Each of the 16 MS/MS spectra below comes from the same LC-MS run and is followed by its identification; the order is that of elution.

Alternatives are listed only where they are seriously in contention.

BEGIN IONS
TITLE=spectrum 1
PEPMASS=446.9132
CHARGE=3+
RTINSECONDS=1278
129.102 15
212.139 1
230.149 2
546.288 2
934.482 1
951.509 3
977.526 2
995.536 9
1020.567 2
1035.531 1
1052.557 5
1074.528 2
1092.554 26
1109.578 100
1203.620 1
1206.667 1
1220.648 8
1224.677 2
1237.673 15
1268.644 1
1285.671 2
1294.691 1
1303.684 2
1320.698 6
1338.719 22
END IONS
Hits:
  TKGTSSFGKRRN	very likely
Modified residues: none | Explained intensity: 80% | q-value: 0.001
Marked peaks: 212.139 (b2-H2O), 230.149 (b2), 546.288 (y10-H2O^2+), 934.482 (y8-NH3), 951.509 (y8), 1035.531 (y9-NH3), 1052.557 (y9), 1092.554 (y10-NH3), 1109.578 (y10), 1206.667 (b11), 1220.648 (y11-NH3), 1237.673 (y11), 1338.719 (precursor)

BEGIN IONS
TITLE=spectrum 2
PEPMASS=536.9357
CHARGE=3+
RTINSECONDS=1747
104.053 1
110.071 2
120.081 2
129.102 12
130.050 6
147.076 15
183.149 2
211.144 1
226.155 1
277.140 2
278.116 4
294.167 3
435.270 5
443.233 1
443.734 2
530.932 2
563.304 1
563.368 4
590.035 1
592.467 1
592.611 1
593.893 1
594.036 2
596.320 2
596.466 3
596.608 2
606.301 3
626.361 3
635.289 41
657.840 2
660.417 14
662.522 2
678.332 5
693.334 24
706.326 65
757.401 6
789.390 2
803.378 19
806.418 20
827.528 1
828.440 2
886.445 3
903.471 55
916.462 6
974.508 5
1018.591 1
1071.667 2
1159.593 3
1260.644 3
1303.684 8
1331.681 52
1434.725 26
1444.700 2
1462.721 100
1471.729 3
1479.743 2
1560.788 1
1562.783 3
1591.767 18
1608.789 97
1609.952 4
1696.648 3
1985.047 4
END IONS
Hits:
  HRPEDAPLSRTAMQ	near certain
Modified residues: none | Explained intensity: 85% | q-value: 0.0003
Marked peaks: 104.053 (immonium M), 110.071 (immonium H), 130.050 (y1-NH3), 147.076 (y1), 183.149 (PL-CO internal), 211.144 (PL internal), 277.140 (b2-NH3), 278.116 (y2), 294.167 (b2), 443.233 (y8-H2O^2+), 530.932 (precursor-H2O^3+), 606.301 (y5), 626.361 (PLSRTA internal), 635.289 (b5), 678.332 (a6), 693.334 (y6), 706.326 (b6), 789.390 (y7-NH3), 803.378 (b7), 806.418 (y7), 886.445 (y8-NH3), 903.471 (y8), 916.462 (b8), 974.508 (y9), 1159.593 (b10), 1260.644 (b11), 1303.684 (a12), 1331.681 (b12), 1434.725 (a13), 1444.700 (b13-H2O), 1462.721 (b13), 1471.729 (y13), 1608.789 (precursor)

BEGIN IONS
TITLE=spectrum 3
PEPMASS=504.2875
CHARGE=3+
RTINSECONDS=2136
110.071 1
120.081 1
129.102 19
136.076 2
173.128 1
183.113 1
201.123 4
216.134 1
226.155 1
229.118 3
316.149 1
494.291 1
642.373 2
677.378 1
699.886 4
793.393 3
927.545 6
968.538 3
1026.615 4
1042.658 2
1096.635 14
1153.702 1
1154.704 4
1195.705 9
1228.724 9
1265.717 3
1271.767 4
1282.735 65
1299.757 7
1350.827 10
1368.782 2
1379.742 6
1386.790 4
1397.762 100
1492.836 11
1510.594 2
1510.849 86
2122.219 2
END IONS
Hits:
  IDSVKVWPRRPTG	near certain
Modified residues: none | Explained intensity: 73% | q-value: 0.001
Marked peaks: 201.123 (a2), 229.118 (b2), 316.149 (b3), 968.538 (y8), 1096.635 (y9), 1195.705 (y10), 1265.717 (y11-NH3), 1282.735 (y11), 1379.742 (y12-H2O), 1397.762 (y12), 1510.849 (precursor)

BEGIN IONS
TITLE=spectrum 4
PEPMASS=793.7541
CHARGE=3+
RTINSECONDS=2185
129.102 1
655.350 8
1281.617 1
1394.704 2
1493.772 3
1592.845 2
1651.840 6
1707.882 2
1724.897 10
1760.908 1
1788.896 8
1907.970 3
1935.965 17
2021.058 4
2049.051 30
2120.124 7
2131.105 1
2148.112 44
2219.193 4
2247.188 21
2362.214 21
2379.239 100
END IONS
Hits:
  APSRKDPKYREWHHFLVVN	very likely
Modified residues: none | Explained intensity: 90% | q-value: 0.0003
Marked peaks: 655.350 (b6), 1651.840 (b13), 1707.882 (y13-NH3), 1724.897 (y13), 1760.908 (a14), 1788.896 (b14), 1907.970 (a15), 1935.965 (b15), 2021.058 (a16), 2049.051 (b16), 2120.124 (a17), 2131.105 (b17-NH3), 2148.112 (b17), 2219.193 (a18), 2247.188 (b18), 2379.239 (precursor)

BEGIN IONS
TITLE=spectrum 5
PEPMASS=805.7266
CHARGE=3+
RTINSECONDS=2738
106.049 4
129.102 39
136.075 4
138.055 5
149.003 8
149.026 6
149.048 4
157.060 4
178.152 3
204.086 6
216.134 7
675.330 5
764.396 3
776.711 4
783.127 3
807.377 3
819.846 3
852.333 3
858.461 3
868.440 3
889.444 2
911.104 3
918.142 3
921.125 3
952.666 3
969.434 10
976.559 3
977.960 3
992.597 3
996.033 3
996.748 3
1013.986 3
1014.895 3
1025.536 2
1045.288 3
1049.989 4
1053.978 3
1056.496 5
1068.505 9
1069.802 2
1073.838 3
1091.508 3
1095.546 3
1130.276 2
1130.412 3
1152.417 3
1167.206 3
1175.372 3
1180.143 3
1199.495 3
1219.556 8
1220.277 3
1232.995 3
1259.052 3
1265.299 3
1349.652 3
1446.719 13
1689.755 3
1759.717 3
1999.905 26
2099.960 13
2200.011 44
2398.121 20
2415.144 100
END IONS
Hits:
  SKTVGQYEYYKVYMVDKDQA	near certain
Modified residues: none | Explained intensity: 53% | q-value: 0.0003
Marked peaks: 136.075 (immonium Y), 216.134 (b2), 675.330 (y6), 764.396 (b7), 776.711 (y19^3+), 969.434 (y8), 977.960 (b16^2+), 1049.989 (y17^2+), 1056.496 (b9), 1068.505 (y9), 1091.508 (y18-H2O^2+), 1219.556 (b10), 1446.719 (b12), 1999.905 (y16), 2200.011 (y18), 2415.144 (precursor)

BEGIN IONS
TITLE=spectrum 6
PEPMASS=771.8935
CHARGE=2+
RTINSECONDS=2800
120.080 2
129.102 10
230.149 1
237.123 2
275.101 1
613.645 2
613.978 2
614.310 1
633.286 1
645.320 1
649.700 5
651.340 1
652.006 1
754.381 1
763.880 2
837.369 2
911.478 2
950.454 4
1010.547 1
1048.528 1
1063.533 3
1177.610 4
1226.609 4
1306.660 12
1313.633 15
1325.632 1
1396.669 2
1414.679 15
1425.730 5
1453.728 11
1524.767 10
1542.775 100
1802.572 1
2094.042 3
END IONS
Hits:
  KTSYLLREGEEFA	near certain
Modified residues: none | Explained intensity: 79% | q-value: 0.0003
Marked peaks: 120.080 (immonium F), 230.149 (b2), 237.123 (y2), 645.320 (b11-NH3^2+), 837.369 (y7), 950.454 (y8), 1063.533 (y9), 1177.610 (b10), 1226.609 (y10), 1306.660 (b11), 1313.633 (y11), 1396.669 (y12-H2O), 1414.679 (y12), 1425.730 (a12), 1453.728 (b12), 1542.775 (precursor)

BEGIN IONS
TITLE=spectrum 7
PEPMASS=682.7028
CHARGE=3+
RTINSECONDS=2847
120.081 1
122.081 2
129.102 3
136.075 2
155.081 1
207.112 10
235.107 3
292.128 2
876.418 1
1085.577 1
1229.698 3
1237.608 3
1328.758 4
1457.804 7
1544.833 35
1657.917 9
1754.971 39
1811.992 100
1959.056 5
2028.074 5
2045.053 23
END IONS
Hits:
  SFGPISEVVVVKDRETQR	very likely
Modified residues: none | Explained intensity: 85% | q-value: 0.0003
Marked peaks: 120.081 (immonium F), 155.081 (GP internal), 207.112 (a2), 235.107 (b2), 292.128 (b3), 1229.698 (y10), 1328.758 (y11), 1457.804 (y12), 1544.833 (y13), 1657.917 (y14), 1754.971 (y15), 1811.992 (y16), 1959.056 (y17)

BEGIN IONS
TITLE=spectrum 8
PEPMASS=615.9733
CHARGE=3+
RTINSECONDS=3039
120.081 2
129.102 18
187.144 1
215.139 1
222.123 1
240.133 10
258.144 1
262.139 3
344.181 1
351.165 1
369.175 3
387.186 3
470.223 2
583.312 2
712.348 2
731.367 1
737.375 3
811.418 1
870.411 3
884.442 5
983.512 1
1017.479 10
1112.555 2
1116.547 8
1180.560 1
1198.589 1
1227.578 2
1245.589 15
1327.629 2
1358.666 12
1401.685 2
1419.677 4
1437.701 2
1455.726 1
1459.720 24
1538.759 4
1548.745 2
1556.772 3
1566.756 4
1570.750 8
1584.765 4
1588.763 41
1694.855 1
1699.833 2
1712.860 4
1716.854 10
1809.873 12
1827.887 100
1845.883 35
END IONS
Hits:
  EKETIEVFMRSSFKD	near certain
Modified residues: none | Explained intensity: 50% | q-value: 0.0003
Marked peaks: 120.081 (immonium F), 187.144 (TI-CO internal), 215.139 (TI internal), 240.133 (b2-H2O), 258.144 (b2), 262.139 (y2), 344.181 (ETI internal), 369.175 (b3-H2O), 387.186 (b3), 470.223 (b4-H2O), 583.312 (b5-H2O), 712.348 (b6-H2O), 811.418 (b7-H2O), 870.411 (y7), 1017.479 (y8), 1116.547 (y9), 1227.578 (y10-H2O), 1245.589 (y10), 1358.666 (y11), 1419.677 (b12-H2O), 1437.701 (b12), 1459.720 (y12), 1556.772 (a13), 1566.756 (b13-H2O), 1570.750 (y13-H2O), 1584.765 (b13), 1588.763 (y13), 1694.855 (b14-H2O), 1699.833 (y14-NH3), 1712.860 (b14), 1716.854 (y14)

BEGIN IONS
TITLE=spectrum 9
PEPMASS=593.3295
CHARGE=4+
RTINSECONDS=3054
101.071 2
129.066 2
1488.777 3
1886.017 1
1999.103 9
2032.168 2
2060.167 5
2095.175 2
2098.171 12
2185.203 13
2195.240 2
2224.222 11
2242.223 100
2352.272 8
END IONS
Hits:
  GAGSVLRIQPLRVQRDEAIYE	very likely
Modified residues: none | Explained intensity: 93% | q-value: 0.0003
Marked peaks: 101.071 (a2), 129.066 (b2), 1488.777 (y12), 1886.017 (y15), 1999.103 (y16), 2032.168 (a19), 2060.167 (b19), 2098.171 (y17), 2185.203 (y18), 2224.222 (y19-H2O), 2242.223 (y19)

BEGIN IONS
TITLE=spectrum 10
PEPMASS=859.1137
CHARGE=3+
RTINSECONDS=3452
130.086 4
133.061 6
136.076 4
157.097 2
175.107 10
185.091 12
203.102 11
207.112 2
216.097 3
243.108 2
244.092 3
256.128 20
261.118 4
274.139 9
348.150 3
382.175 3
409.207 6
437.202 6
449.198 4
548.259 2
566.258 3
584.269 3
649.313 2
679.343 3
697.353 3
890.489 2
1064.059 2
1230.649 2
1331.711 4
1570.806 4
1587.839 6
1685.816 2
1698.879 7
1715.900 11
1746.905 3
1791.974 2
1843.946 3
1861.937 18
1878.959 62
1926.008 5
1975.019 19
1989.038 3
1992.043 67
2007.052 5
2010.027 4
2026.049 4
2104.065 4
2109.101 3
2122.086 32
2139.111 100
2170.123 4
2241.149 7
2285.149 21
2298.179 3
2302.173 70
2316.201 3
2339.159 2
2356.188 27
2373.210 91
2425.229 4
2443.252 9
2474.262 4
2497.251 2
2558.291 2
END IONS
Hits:
  TTAYFLYQQQGRLDKLTVTSQN	near certain
Modified residues: none | Explained intensity: 92% | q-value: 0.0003
Marked peaks: 133.061 (y1), 136.076 (immonium Y), 175.107 (a2), 185.091 (b2-H2O), 203.102 (b2), 216.097 (SQ internal), 243.108 (y2-H2O), 244.092 (y2-NH3), 256.128 (b3-H2O), 261.118 (y2), 274.139 (b3), 348.150 (y3), 382.175 (AYF internal), 409.207 (a4), 437.202 (b4), 449.198 (y4), 566.258 (b5-H2O), 584.269 (b5), 649.313 (y6), 679.343 (b6-H2O), 697.353 (b6), 890.489 (y8), 1064.059 (b18^2+), 1331.711 (y12), 1570.806 (b13), 1587.839 (y14), 1685.816 (b14), 1698.879 (y15-NH3), 1715.900 (y15), 1861.937 (y16-NH3), 1878.959 (y16), 1975.019 (y17-NH3), 1992.043 (y17), 2010.027 (b17-H2O), 2109.101 (b18-H2O), 2122.086 (y18-NH3), 2139.111 (y18), 2285.149 (y19-NH3), 2298.179 (b20-NH3), 2302.173 (y19), 2356.188 (y20-NH3), 2373.210 (y20), 2425.229 (b21-H2O), 2443.252 (b21), 2474.262 (y21)

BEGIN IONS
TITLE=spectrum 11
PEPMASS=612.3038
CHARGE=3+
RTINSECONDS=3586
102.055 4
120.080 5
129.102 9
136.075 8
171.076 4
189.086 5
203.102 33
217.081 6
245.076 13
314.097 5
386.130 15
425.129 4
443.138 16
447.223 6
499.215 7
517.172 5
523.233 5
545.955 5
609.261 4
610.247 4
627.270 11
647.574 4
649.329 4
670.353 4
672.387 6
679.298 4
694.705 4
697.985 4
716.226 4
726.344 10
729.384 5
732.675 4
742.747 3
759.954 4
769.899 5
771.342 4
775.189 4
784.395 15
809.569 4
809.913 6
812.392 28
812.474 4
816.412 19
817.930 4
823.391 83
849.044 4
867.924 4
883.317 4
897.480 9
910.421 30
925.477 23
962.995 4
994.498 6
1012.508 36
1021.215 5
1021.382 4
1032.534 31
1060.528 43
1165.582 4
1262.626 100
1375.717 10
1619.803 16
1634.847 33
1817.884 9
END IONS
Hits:
  TDYRLYLSPVQIHDD	near certain
Modified residues: none | Explained intensity: 39% | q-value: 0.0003
Marked peaks: 136.075 (immonium Y), 189.086 (a2), 217.081 (b2), 386.130 (y3), 499.215 (y4), 609.261 (y5-H2O), 610.247 (y5-NH3), 627.270 (y5), 649.329 (b5), 726.344 (y6), 784.395 (a6), 809.913 (y13^2+), 812.392 (b6), 823.391 (y7), 897.480 (a7), 910.421 (y8), 925.477 (b7), 994.498 (b8-H2O), 1012.508 (b8)

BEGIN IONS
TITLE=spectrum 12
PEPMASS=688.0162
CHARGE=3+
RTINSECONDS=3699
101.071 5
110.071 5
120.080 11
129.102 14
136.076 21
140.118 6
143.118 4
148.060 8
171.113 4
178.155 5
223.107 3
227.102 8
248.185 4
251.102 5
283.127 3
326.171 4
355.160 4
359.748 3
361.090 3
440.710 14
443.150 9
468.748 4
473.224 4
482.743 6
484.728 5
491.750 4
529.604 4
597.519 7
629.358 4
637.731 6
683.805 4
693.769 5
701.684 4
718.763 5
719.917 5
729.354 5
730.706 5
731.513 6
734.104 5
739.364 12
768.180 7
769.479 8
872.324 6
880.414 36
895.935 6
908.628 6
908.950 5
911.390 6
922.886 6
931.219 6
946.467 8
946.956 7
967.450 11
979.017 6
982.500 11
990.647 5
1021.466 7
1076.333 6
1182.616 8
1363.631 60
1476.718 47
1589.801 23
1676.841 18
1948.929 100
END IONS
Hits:
  IGTDYRLYLSPVQIHDDG	very likely
Modified residues: none | Explained intensity: 39% | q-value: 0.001
Marked peaks: 101.071 (immonium Q), 110.071 (immonium H), 136.076 (immonium Y), 143.118 (a2), 171.113 (b2), 440.710 (y8^2+), 443.150 (y4), 482.743 (b8-H2O^2+), 491.750 (b8^2+), 880.414 (y8), 895.935 (y15^2+), 946.467 (y16^2+), 967.450 (y9), 982.500 (b8), 1182.616 (b10), 1948.929 (y17)

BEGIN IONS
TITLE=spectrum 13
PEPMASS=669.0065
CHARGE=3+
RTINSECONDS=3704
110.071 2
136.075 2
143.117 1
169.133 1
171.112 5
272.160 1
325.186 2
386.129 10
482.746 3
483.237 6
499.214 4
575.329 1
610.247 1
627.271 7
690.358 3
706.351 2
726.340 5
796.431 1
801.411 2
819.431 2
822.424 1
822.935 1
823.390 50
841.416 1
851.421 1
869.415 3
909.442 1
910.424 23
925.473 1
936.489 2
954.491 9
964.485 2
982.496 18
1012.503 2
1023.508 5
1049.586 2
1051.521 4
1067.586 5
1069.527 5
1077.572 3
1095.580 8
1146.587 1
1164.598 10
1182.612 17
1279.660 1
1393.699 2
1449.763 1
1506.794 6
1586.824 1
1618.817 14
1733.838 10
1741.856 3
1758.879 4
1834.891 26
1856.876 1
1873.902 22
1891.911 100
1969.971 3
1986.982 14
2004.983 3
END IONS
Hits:
  IGTDYRLYLSPVQIHDD	near certain
Modified residues: none | Explained intensity: 85% | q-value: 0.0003
Marked peaks: 110.071 (immonium H), 136.075 (immonium Y), 143.117 (a2), 171.112 (b2), 272.160 (b3), 325.186 (PVQ internal), 386.129 (y3), 482.746 (b8-H2O^2+), 483.237 (b8-NH3^2+), 499.214 (y4), 575.329 (PVQIH internal), 610.247 (y5-NH3), 627.271 (y5), 690.358 (PVQIHD internal), 706.351 (b6), 726.340 (y6), 819.431 (b7), 823.390 (y7), 909.442 (y15-NH3^2+), 910.424 (y8), 936.489 (b16^2+), 964.485 (b8-H2O), 982.496 (b8), 1023.508 (y9), 1067.586 (a9), 1077.572 (b9-H2O), 1095.580 (b9), 1164.598 (b10-H2O), 1182.612 (b10), 1279.660 (b11), 1506.794 (b13), 1618.817 (y13), 1733.838 (y14), 1834.891 (y15), 1873.902 (y16-H2O), 1891.911 (y16), 2004.983 (precursor)

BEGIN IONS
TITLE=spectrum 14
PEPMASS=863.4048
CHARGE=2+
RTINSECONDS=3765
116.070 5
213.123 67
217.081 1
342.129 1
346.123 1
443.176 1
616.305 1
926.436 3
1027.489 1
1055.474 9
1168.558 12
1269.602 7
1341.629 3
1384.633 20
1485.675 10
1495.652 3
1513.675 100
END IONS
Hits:
  GDSSIRYFEITDEPP	near certain
Modified residues: none | Explained intensity: 98% | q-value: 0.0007
Marked peaks: 116.070 (y1), 213.123 (y2), 217.081 (TD internal), 342.129 (DEP internal), 346.123 (TDE internal), 443.176 (TDEP internal), 616.305 (b6), 926.436 (b8), 1055.474 (b9), 1168.558 (b10), 1269.602 (b11), 1384.633 (b12), 1485.675 (a13), 1495.652 (b13-H2O), 1513.675 (b13)

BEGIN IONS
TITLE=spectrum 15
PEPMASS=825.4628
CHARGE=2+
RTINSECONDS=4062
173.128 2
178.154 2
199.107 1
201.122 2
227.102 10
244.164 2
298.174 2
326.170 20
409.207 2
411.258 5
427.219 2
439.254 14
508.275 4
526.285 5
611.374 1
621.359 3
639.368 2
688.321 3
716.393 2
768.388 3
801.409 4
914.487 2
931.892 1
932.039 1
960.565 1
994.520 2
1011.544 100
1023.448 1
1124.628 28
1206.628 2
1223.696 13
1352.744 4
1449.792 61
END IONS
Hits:
  SLPEVLPILNSNEPK	near certain
Modified residues: none | Explained intensity: 95% | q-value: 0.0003
Marked peaks: 173.128 (a2), 199.107 (PE-CO internal), 201.122 (b2), 227.102 (PE internal), 244.164 (y2), 298.174 (b3), 326.170 (PEV internal), 409.207 (b4-H2O), 427.219 (b4), 439.254 (LPEV internal), 508.275 (b5-H2O), 526.285 (b5), 611.374 (a6), 621.359 (b6-H2O), 639.368 (b6), 688.321 (y6), 716.393 (y13-H2O^2+), 801.409 (y7), 914.487 (y8), 994.520 (y9-NH3), 1011.544 (y9), 1124.628 (y10), 1223.696 (y11), 1352.744 (y12), 1449.792 (y13)

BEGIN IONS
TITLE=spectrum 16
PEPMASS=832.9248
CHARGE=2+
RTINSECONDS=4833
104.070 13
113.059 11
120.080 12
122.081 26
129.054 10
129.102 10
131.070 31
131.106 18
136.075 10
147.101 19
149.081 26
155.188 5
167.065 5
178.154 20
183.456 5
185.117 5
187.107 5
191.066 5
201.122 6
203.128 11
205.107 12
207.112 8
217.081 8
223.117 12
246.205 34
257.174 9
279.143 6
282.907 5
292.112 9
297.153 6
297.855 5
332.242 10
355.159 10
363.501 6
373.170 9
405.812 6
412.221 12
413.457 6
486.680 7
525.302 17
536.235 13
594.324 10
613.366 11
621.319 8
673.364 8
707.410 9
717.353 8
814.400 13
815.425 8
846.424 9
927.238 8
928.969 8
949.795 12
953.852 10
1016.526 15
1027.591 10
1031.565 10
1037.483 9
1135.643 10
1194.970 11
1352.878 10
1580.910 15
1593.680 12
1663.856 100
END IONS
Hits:
  DVSAYIPTNVISITDG	very likely
Modified residues: none | Explained intensity: 10% | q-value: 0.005
Marked peaks: 136.075 (immonium Y), 187.107 (a2), 191.066 (y2), 292.112 (y3), 355.159 (b4-H2O), 373.170 (b4), 536.235 (b5), 1016.526 (y10)

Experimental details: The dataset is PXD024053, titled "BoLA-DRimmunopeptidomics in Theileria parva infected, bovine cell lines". The sample was sourced from Bos taurus. Immunopeptidomics of Theileria parva-infected bovine lymphocyte cell lines with defined BoLA genotypes, to identify parasite peptides presented by BoLA-I and BoLA-DR as candidate T-cell antigens. These runs hold BoLA-DR (ILA-21) eluted peptides from individual cell lines, split into pooled odd and even HPLC fractions. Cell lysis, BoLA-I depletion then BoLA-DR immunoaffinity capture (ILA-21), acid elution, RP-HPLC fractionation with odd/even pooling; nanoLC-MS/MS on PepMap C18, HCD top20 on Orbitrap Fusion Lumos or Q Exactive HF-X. Peptides analyzed as is, no protease digest.